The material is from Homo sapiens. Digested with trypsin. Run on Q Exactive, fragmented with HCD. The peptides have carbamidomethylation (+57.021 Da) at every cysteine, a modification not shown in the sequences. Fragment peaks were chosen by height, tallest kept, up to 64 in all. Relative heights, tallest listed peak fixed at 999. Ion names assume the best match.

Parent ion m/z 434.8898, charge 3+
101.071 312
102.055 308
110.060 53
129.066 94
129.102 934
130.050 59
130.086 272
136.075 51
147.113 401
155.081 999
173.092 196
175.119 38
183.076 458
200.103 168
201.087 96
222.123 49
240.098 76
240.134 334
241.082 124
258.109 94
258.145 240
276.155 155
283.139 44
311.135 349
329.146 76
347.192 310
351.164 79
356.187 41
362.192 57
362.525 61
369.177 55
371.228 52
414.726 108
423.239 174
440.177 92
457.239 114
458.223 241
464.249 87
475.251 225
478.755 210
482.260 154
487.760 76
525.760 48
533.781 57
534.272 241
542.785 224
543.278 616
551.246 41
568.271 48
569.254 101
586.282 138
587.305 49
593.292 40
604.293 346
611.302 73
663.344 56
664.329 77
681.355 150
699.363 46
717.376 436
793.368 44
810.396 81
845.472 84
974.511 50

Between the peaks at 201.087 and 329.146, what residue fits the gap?
gap=128.059; residue=glutamine (Q); residue mass=128.059

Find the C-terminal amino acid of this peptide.
That is lysine (K).

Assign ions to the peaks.
- y1-H2O, 129.102
- y9-NH3^2, 543.278
- b2-H2O, 183.076
- y6, 717.376
- y1, 147.113
- b3-H2O, 311.135
- y5, 604.293
- Q immonium, 101.071
- y3, 347.192
- a1, 102.055
- y1-NH3, 130.086
- y4-NH3, 458.223
- y2-H2O, 258.145
- y4, 475.251
- y9-H2O^2, 542.785
- y8-H2O^2, 478.755
- a2, 173.092
- y7^2, 423.239
- int AQ, 200.103
- y2, 276.155
- b6-H2O, 681.355
- b5, 586.282
- y4-H2O, 457.239
- y7-NH3^2, 414.726
- b5-NH3, 569.254
- b2, 201.087
- int QE, 258.109
- b4-H2O, 440.177
- y7, 845.472
- b7-H2O, 810.396
- y8^2, 487.760
- b3, 329.146
- int QE-H2O, 240.098
- int EKL, 371.228
- y8, 974.511
- y10^2, 587.305
- b5-H2O, 568.271
- b6, 699.363

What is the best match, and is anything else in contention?
EAQEKLEQAEK (very strong, 99%)

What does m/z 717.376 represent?
At m/z 717.376: y6, corresponding to the last 6 residues (LEQAEK), charge 1+.

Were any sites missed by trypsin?
No cut occurred after K5, so the count is 1.